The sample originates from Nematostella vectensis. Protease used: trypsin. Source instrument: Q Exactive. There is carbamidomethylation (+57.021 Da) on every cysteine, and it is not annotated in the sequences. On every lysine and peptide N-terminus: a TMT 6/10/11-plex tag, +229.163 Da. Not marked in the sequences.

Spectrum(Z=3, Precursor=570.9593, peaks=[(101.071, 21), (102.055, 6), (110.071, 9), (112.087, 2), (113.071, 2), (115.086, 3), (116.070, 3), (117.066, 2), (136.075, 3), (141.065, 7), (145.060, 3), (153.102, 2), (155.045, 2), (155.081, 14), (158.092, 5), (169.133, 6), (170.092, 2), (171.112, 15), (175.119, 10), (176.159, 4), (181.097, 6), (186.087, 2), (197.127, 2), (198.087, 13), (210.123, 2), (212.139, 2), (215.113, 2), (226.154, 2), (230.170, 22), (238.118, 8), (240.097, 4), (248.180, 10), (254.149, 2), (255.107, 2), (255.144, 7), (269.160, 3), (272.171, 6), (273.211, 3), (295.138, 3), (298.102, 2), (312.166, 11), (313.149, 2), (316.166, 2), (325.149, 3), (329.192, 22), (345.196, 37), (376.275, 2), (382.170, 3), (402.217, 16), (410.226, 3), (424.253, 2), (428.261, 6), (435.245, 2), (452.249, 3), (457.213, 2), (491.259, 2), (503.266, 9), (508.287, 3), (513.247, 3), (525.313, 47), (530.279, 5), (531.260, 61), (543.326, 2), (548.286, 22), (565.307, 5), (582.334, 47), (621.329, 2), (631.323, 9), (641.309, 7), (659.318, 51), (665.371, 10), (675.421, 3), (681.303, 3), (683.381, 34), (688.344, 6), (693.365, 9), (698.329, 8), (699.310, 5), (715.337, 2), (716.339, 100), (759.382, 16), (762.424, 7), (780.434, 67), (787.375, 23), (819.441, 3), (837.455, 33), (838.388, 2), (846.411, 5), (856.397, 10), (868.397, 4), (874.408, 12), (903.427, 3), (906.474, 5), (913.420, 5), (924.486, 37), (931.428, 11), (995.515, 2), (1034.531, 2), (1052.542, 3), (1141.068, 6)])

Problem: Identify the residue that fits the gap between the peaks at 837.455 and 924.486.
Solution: The residue matching the gap of 87.031 is serine (S), residue mass 87.032.

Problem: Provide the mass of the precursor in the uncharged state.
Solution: 1709.856 Da, the result of (m/z minus 1.00728) times 3.

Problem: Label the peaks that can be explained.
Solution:
y1 +R	175.119
y2 +P	272.171
y3 +G	329.192
y4 +V	428.261
y5 +P	525.313
y6 +G	582.334
y7 +T	683.381
y8 +P	780.434
y9 +G	837.455
y10 +S	924.486
y11 +A	995.515
y12 +G	1052.542
b1 +N[+0.9840]	345.196
b2 +G	402.217
b3 +E	531.260
b4 +Q	659.318
b5 +G	716.339
b6 +A	787.375
b7 +S	874.408
b8 +G	931.428
y1-NH3	158.092
y2-NH3	255.144
y3-NH3	312.166
y5-NH3	508.287
y6-NH3	565.307
y7-H2O	665.371
y8-H2O	762.424
y9-H2O	819.441
y9-H2O 2+	410.226
y10-H2O	906.474
y12-H2O	1034.531
b3-H2O	513.247
b4-H2O	641.309
b5-H2O	698.329
b5-NH3	699.310
b7-H2O	856.397
b8-H2O	913.420
a3	503.266
a4	631.323
a5	688.344
a6	759.382
a7	846.411
int SG-CO	117.066
int SG	145.060
int GP	155.081
int PV-CO	169.133
int QG	186.087
int PV	197.127
int GPV	254.149
int ASGP	313.149
int PTGPV	452.249
immonium Q	101.071
immonium E	102.055
immonium R-NH3	112.087
whole tag	230.170

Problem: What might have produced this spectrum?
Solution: N[+0.9840]GEQGASGPTGPVGPR 0.99

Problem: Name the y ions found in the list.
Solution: y1, y2, y3, y4, y5, y6, y7, y8, y9, y10, y11 and y12.

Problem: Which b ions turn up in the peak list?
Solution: b1, b2, b3, b4, b5, b6, b7 and b8.

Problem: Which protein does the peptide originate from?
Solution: Uncharacterized protein (NEMVEDRAFT_v1g204742, A7S046), residues 789 to 804.